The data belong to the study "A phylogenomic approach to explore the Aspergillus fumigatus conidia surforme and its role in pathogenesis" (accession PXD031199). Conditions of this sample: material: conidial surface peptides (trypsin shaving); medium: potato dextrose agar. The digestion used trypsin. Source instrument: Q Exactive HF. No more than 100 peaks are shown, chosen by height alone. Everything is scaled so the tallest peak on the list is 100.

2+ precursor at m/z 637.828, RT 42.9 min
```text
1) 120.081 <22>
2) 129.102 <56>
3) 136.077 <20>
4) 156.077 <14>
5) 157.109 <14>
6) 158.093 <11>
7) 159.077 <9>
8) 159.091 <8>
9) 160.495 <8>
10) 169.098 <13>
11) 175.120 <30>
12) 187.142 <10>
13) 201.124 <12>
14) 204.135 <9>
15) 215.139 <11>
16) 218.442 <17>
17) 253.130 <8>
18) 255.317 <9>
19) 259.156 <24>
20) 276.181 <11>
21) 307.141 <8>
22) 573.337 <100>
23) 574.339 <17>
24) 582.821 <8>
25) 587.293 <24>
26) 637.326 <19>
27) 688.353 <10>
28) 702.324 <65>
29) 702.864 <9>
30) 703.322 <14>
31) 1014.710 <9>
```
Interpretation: RFPADDPLTSR
Match probability: 0.80
Other candidates: none found
Precursor neutral mass: 1273.641 Da
Ion assignments: 573.337 [y5] | 702.324 [b6] | 175.120 [y1] | 587.293 [b5] | 120.081 [F immonium] | 574.339 [y5+i] | 703.322 [b6+i] | 157.109 [y1-18] | 169.098 [internal PA] | 276.181 [a2] | 215.139 [internal LT] | 158.093 [y1-17] | 688.353 [y6] | 187.142 [internal LT-28]